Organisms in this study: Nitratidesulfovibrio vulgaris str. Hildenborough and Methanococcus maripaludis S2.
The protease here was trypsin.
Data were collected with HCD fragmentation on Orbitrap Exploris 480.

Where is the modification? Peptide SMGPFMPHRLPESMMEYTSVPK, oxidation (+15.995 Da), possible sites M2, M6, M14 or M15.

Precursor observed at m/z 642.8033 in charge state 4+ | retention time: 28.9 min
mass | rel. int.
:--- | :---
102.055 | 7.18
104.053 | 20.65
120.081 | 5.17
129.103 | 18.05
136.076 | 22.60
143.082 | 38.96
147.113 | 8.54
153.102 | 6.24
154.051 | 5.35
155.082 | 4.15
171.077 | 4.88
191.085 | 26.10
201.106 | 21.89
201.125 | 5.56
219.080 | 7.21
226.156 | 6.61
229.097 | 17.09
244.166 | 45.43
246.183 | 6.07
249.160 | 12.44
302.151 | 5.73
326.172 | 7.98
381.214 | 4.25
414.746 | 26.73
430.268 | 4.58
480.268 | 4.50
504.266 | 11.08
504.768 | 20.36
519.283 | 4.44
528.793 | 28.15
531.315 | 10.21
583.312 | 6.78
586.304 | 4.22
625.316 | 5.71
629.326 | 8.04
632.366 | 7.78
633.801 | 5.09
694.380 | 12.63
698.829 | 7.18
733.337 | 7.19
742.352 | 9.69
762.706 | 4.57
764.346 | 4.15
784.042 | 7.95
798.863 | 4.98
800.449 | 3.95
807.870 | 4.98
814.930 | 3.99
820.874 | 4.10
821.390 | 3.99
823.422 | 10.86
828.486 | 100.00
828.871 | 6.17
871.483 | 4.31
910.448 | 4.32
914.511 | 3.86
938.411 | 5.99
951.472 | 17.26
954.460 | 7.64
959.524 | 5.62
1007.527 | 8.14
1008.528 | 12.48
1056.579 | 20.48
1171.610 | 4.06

The site turns out to be M6: SMGPFM[+15.9949]PHRLPESMMEYTSVPK. The assignment to M6 agrees with b2 at 219.080 and y20 3+ at 784.042, while the assignment to M2 does not. The modification must be on M6, not on M14, to fit b12 2+ at 698.829, b13 2+ at 742.352 and y16 2+ at 951.472. A modification at M6 accounts for b13 2+ at 742.352, y16 2+ at 951.472 and y8 at 954.460, whereas one at M15 does not.

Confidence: high, 95%
Fragment assignments: y2 244.166; a2 191.085; imm. Y 136.076; imm. M 104.053; y1-H2O 129.103; y16 2+ 951.472; y6 694.380; y7 823.422; y5 531.315; b13 2+ 742.352; y1 147.113; y20 3+ 784.042; y8 954.460; b2 219.080; b13-H2O 2+ 733.337; b12 2+ 698.829; imm. E 102.055; y2-H2O 226.156; int GPF 302.151; imm. F 120.081; b14-H2O 2+ 798.863; b14 2+ 807.870; y4 430.268
Probable co-eluting peptide: IDPMPVITGDVK, charge 2, m/z 642.85; its peaks: y2 246.183; b3 326.172; y6 632.366; y8 828.486; y9 959.524; y10 1056.579; y11 1171.610